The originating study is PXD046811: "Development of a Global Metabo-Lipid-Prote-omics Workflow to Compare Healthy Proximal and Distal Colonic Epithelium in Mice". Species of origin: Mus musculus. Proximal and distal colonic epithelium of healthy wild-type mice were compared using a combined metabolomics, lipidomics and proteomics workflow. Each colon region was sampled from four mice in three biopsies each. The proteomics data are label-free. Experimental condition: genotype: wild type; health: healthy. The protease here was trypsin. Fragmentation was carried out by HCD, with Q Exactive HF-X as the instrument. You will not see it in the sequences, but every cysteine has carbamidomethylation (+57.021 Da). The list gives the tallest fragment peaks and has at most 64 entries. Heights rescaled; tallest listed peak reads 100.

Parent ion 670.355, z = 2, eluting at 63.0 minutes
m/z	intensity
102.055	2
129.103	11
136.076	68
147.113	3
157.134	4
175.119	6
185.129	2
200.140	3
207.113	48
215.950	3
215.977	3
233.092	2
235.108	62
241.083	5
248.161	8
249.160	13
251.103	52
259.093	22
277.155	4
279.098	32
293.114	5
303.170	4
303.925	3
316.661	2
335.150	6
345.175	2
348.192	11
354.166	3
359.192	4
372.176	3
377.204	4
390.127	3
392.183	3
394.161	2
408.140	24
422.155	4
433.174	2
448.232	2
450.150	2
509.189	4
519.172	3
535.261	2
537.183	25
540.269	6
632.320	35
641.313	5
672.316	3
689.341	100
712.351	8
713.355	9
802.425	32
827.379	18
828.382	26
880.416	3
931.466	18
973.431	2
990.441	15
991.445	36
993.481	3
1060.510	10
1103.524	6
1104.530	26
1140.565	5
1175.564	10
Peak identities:
| m/z | ion |
|---|---|
| 102.055 | immonium E |
| 136.076 | immonium Y |
| 175.119 | y1 |
| 200.140 | b2 |
| 880.416 | y7 |
| 1140.565 | y9 |
Rank 1: AKFLENYDAIR (probable, 90%)
Calculated monoisotopic mass: 1338.6932 Da
Share of listed intensity explained: 10%
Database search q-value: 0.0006
Source protein: Ubiquitin carboxyl-terminal hydrolase isozyme L3 (Uchl3, Q9JKB1)
Organism: Mus musculus
Residues whose order the peaks leave open: A1-K2, F3-L4, E5-I10
Further peaks fit a co-eluting peptide: YALYDATYETK/2 at m/z 669.32, with y1 147.113, b2 235.108, y2 248.161, b3 348.192, y3 377.204, y4 540.269, y5 641.313, y6 712.351, y7 827.379, y8 990.441, y9 1103.524